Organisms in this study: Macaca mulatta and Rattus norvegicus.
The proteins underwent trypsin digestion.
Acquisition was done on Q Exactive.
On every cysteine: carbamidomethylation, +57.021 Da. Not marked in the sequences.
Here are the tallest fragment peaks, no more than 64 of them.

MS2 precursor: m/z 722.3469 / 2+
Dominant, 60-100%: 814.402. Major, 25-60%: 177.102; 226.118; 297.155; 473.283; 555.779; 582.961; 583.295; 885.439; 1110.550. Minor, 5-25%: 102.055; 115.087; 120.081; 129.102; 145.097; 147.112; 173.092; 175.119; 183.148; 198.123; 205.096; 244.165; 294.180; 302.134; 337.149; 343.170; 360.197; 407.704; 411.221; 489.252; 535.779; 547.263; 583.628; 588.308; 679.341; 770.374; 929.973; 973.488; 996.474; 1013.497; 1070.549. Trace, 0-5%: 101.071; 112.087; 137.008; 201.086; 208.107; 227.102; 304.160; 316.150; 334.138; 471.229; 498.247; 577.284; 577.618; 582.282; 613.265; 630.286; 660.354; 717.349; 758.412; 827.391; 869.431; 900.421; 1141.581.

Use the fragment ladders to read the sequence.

The precursor ion (m/z 722.3469, charge 2+) has a neutral mass of 1442.679 Da.

y fragments, read from the C-terminus, starting with one water and one proton (19.018):
y1 175.119: +156.101 = R
y3 360.197: +185.078 = possibly A + N, or G + Q
y4 473.283: +113.086 = L/I
y5 588.308: +115.025 = D
y6 717.349: +129.041 = E
y7 814.402: +97.053 = P
y8 885.439: +71.037 = A
y9 1013.497: +128.058 = Q
y10 1110.550: +97.053 = P
The last y ion falls 333.14 short of MH+, which corresponds to possibly F + W

b series read N-terminus first; origin at a proton (1.007):
b2 205.096: +204.089 = possibly F + G
b3 334.138: +129.042 = E
b(n) 630.286: +296.148 = a gap (residues unknown)

Together the steps give <gap 204.089>EPQAPEDL<gap 185.078>R, with each open stretch written as its mass. Read L as L or I.

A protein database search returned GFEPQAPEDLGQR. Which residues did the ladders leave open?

GF accounts for the 204.089 gap (calc. 204.090).
GQ accounts for the 185.078 gap (calc. 185.080).
Calculated mass 1442.679 Da; observed 1442.679 Da.

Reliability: almost certain, 99%
Annotated peaks:
ion	m/z
immonium Q	101.071
immonium E	102.055
immonium R-NH3	112.087
immonium F	120.081
y1	175.119
a2	177.102
internal PQ-CO	198.123
b2	205.096
internal PQ	226.118
internal EP	227.102
internal PQA	297.155
b3	334.138
y3-NH3	343.170
y3	360.197
y7++	407.704
y4	473.283
y9-H2O++	498.247
y10-NH3++	547.263
y10++	555.779
y5	588.308
b6-NH3	613.265
b6	630.286
y6	717.349
y7	814.402
y8	885.439
y9-NH3	996.474
y9	1013.497
y10	1110.550